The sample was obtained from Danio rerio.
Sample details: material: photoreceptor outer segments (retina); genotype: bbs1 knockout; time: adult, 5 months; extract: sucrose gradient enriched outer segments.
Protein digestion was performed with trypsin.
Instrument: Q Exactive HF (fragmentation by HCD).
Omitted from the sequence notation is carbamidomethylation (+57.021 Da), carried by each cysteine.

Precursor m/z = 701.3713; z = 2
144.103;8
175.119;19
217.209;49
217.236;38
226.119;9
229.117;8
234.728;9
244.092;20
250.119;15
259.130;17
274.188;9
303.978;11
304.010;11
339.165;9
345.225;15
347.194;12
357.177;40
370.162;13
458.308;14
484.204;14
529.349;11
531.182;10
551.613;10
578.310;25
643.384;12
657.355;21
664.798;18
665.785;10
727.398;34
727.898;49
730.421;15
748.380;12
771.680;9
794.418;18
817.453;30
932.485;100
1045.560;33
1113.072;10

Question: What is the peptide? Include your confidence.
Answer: LDQLDSSNALAVR
Probability: 0.99

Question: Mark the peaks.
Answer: y9 (932.485), b3 (357.177), y10 (1045.560), y8 (817.453), y11-H2O(2+) (578.310), DQ internal (244.092), y1 (175.119), y3 (345.225), y7 (730.421), y4 (458.308), y6 (643.384), y5 (529.349), y2 (274.188), b3-H2O (339.165), b2 (229.117)

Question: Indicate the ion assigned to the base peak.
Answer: The ion y9 gives the peak at m/z 932.485; it corresponds to the last 9 residues (DSSNALAVR), charge 1+.

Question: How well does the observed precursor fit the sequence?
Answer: The deviation from the calculated m/z of 701.3703 is +1.5 ppm.